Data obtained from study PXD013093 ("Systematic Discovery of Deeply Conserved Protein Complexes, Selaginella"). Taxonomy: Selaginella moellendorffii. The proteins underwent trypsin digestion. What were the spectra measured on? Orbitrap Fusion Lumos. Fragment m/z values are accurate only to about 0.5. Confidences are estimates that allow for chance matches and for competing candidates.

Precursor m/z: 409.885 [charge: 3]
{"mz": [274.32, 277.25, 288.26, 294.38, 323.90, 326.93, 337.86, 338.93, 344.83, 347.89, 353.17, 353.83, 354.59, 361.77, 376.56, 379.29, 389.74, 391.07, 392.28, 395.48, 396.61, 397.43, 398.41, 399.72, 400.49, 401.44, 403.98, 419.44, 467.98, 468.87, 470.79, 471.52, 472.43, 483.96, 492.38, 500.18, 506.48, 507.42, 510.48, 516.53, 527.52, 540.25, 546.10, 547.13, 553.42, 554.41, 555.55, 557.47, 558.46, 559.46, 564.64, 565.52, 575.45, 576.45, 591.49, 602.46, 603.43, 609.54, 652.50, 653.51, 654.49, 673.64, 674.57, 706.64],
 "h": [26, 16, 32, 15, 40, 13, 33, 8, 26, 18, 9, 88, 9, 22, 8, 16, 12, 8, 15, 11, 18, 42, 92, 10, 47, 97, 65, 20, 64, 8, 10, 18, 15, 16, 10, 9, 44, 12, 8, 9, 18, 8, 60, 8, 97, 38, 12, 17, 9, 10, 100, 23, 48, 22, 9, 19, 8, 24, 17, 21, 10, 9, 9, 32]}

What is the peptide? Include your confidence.
HRPPSFSMLR 0.99

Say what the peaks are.
288.26 = y2 or b5++ | 294.38 = b2 | 401.44 = y3-H2O | 403.98 = precursor-H2O+++ | 419.44 = y3 or y7++ | 467.98 = y8++ | 506.48 = y4 | 507.42 = y4 M+1 | 527.52 = b9++ | 546.10 = y9++ | 575.45 = b5 | 576.45 = b5 M+1 | 653.51 = y5 | 654.49 = y5 M+1

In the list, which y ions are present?
y4, y5, y8 and y9.

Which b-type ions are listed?
b2, b5 and b9.

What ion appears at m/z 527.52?
m/z 527.52: b9++, the first 9 residues (HRPPSFSML), charge 2+.